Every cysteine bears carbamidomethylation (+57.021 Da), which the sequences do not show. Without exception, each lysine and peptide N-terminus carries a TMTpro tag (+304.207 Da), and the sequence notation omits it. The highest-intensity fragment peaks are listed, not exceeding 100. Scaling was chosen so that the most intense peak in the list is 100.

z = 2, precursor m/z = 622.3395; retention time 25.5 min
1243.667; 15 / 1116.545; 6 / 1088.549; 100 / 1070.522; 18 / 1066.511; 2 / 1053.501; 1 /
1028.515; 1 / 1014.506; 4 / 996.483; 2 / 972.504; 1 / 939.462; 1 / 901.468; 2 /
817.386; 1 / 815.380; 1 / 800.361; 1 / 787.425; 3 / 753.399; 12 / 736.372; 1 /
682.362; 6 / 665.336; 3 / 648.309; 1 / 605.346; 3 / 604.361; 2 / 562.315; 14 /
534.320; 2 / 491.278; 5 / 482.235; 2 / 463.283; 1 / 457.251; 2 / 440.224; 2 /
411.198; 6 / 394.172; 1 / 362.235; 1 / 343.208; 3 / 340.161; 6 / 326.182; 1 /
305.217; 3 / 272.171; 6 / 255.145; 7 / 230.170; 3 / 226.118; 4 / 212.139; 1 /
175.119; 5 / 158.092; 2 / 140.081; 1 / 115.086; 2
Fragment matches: y1 +R at 175.119; y2 +P at 272.171; y3 +A at 343.208; y4 +N at 457.251; y6 +PQ at 682.362; y7 +A at 753.399; b1 +G at 362.235; b2 +E at 491.278; b3 +A at 562.315; b5 +PQ at 787.425; b6 +N at 901.468; b7 +A at 972.504; y1-NH3 at 158.092; y2-NH3 at 255.145; y3-NH3 at 326.182; y4-NH3 at 440.224; y6-NH3 at 665.336; y7-NH3 at 736.372; a2 at 463.283; a3 at 534.320; precursor at 1243.667; internal PQN at 340.161; internal APQN at 411.198
Possible identities:
  GEAPQNAPR [firm]
Modifications: only the fixed ones
Monoisotopic mass: 1242.6641 Da
Error: +0.2 ppm
Explained intensity: 39%
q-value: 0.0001
Protein: TRIO and F-actin-binding protein (Triobp, Q99KW3)
Position in protein: 1736-1744
Precursor neutral mass: 1242.664 Da
Residues whose order the peaks leave open: P4-Q5

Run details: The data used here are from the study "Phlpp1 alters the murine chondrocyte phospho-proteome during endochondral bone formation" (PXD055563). Sample from Mus musculus. Sample conditions: material: chondrocytes; extract: total protein (unenriched); fraction: 12. The digesting enzyme was trypsin. Analysis was carried out on Orbitrap Fusion Lumos.